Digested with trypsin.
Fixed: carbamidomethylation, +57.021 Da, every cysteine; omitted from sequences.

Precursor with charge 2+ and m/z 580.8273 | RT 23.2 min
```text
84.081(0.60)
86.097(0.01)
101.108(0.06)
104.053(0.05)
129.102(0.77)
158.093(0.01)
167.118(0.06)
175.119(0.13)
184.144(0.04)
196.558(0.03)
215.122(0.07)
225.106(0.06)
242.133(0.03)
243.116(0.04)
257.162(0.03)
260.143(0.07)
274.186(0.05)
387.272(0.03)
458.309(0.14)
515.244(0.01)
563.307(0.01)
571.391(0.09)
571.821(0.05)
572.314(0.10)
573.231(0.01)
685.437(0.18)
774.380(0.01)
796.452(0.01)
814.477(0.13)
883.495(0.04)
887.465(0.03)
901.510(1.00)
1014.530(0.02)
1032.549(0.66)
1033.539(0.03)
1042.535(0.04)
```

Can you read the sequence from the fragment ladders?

Neutral precursor mass: 1159.640 Da, from m/z 580.8273 at charge 2+.

Take water plus a proton (19.018) as the start and read the y series from the C-terminus:
y1 175.119: +156.101 = R
y2 274.186: +99.067 = V
y3 387.272: +113.086 = L/I
y4 458.309: +71.037 = A
y5 571.391: +113.082 = L/I
y6 685.437: +114.046 = N
y7 814.477: +129.040 = E
y8 901.510: +87.033 = S
y9 1032.549: +131.039 = M
Whole peptide (MH+) minus the last y ion: 128.10 = K

b ions in order from the N-terminus, measured from a proton (1.007):
b2 260.143: +259.136 = tentatively K + M, order unknown
b ion 774.380: +514.237 = an unread stretch
b ion 887.465: +113.085 = L/I
MH+ - H2O - last b ion: 255.17 = tentatively R + V, order unknown

With a calculated mass of 1159.638 Da, KMSENLAIVR is the matched peptide. The ladders do not distinguish L from I.

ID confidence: 99%
Marked peaks: y(8) 901.510; y(9) 1032.549; Imm-K-17 84.081; y(6) 685.437; y(4) 458.309; y(7) 814.477; y(1) 175.119; p-17^2+ 572.314; y(5) 571.391; b(2) 260.143; a(1) 101.108; Imm-M 104.053; p-18^2+ 571.821; y(2) 274.186; b(2)-17 243.116; y(8)-18 883.495; y(3) 387.272; b(2)-18 242.133; y(2)-17 257.162; b(8) 887.465; y(9)-18 1014.530; b(5)-17 573.231; b(7) 774.380; y(1)-17 158.093; Imm-L/I 86.097